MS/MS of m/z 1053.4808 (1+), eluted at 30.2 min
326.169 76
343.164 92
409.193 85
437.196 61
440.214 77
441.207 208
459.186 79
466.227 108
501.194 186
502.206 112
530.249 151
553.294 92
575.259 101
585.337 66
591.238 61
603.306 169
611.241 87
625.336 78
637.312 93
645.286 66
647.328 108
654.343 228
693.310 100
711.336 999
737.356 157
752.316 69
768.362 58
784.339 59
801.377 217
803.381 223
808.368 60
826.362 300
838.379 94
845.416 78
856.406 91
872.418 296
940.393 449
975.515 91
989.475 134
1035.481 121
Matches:
1. NIDPITM[+15.9949]AY 0.99
Chemical formula: C46H72N10O16S; Monoisotopic mass: 1052.4848 Da; Mass error: -10.7 ppm; Share of listed intensity explained: 55%; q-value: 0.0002; From protein: ERBB receptor feedback inhibitor 1 (ERRFI1, Q9UJM3); Location: 46-54; Precursor neutral mass: 1052.474 Da; Residues whose order the peaks leave open: N1-I2
Interpreted peaks:
326.169 76 internal-IDP
343.164 92 b3
409.193 85 ?
437.196 61 y4-CH4SO
440.214 77 b4
441.207 208 ?
459.186 79 ?
466.227 108 ?
501.194 186 y4
502.206 112 y4 iso1
530.249 151 ?
553.294 92 b5
575.259 101 ?
585.337 66 ?
591.238 61 ?
603.306 169 ?
611.241 87 ?
625.336 78 ?
637.312 93 b6-NH3
645.286 66 ?
647.328 108 y6-CH4SO
654.343 228 b6
693.310 100 y6-H2O
711.336 999 y6
737.356 157 ?
752.316 69 ?
768.362 58 ?
784.339 59 b7-NH3
801.377 217 b7
803.381 223 ?
808.368 60 y7-H2O
826.362 300 y7
838.379 94 ?
845.416 78 ?
856.406 91 ?
872.418 296 b8
940.393 449 ?
975.515 91 ?
989.475 134 ?
1035.481 121 precursor-H2O

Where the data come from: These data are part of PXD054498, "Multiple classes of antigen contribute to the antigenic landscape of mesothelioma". The sample was taken from Homo sapiens. No protease was used to prepare these peptides. The measurements were made on Bruker Daltonics timsTOF series.